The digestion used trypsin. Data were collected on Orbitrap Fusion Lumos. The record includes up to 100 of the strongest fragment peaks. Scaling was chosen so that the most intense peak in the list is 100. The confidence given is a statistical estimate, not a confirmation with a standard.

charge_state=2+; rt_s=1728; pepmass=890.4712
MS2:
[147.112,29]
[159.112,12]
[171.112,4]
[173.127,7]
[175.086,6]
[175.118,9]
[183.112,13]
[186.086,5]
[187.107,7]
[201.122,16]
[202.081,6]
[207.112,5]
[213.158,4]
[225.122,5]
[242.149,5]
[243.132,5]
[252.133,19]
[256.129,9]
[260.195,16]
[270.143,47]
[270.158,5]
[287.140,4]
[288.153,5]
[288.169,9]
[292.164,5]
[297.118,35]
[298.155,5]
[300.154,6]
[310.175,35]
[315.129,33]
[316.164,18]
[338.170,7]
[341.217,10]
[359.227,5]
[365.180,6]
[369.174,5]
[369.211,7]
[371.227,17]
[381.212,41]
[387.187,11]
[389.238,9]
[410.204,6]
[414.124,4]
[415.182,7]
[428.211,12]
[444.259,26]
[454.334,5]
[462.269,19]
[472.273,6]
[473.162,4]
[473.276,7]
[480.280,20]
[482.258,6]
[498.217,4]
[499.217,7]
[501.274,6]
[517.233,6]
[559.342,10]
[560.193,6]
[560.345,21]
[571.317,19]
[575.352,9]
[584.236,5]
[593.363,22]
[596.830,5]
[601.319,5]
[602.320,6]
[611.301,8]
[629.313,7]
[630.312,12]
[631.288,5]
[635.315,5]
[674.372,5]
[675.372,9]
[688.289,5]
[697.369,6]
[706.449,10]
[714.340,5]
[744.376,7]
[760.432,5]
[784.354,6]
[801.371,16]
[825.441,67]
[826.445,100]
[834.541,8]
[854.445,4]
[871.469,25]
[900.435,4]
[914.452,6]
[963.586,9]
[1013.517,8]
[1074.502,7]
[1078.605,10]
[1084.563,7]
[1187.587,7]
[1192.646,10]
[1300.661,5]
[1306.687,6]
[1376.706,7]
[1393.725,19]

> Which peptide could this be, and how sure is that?
1) LSSVSNNDEKILVAYK, probability 0.99

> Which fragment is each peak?
  147.11 y1+
  173.13 a2+
  183.11 b2-H2O+
  201.12 b2+
  270.14 b3-H2O+
  288.15 b3+
  292.16 y2-H2O+
  310.18 y2+
  369.21 b4-H2O+
  371.23 internal-EKI
  381.21 y3+
  454.33 internal-KILV
  462.27 y4-H2O+
  473.16 internal-NNDE
  480.28 y4+
  593.36 y5+
  596.83 y10++
  697.37 y12++
  706.45 y6+
  834.54 y7+
  963.59 y8+
  1074.50 b10+
  1078.61 y9+
  1187.59 b11+
  1192.65 y10+
  1300.66 b12+
  1306.69 y11+
  1376.71 y12-NH3+
  1393.73 y12+

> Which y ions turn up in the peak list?
y1, y2, y3, y4, y5, y6, y7, y8, y9, y10, y11 and y12.

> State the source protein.
Uncharacterized protein (Fjoh_1080, A5FL04), residues 43 to 58.

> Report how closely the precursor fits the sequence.
The expected m/z is 890.4780, making the error -7.6 ppm.

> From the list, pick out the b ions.
b2, b3, b10, b11 and b12.